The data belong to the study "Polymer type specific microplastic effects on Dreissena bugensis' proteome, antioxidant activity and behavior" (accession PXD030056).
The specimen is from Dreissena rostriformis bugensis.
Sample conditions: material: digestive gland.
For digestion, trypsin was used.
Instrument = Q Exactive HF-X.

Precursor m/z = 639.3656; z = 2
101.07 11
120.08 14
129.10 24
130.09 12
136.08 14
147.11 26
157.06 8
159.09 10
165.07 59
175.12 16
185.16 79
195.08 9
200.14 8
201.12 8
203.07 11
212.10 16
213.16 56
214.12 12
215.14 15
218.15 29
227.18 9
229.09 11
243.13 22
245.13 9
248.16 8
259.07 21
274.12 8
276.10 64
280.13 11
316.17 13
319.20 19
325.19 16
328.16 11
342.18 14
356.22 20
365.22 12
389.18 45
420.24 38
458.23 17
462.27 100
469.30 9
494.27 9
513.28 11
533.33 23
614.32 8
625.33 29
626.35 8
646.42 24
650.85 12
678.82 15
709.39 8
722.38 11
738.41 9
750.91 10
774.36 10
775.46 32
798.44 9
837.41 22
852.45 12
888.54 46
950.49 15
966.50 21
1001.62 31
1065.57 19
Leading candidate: IVVNNLYPFAK
Certainty: 0.99
Could also be: none in contention
PTMs: none
Elemental formula: C62H96N14O15
Calculated mass: 1276.7180 Da
Precursor mass error: -1.0 ppm
Bond coverage: 9 of 10
Measured neutral mass: 1276.717 Da
Order not fixed by the main ion series: I1-V2
Matched peaks: 462.27: y4 | 185.16: a2 | 213.16: b2 | 218.15: y2 | 625.33: y5 | 147.11: y1 | 129.10: y1-H2O | 966.50: y8 | 1065.57: y9 | 136.08: Imm-Y | 342.18: internal-NNL | 120.08: Imm-F | 316.17: internal-PFA | 852.45: y7 | 365.22: y3 | 130.09: y1-NH3 | 328.16: internal-VNN | 738.41: y6 | 798.44: b7-H2O | 200.14: y2-H2O | 201.12: y2-NH3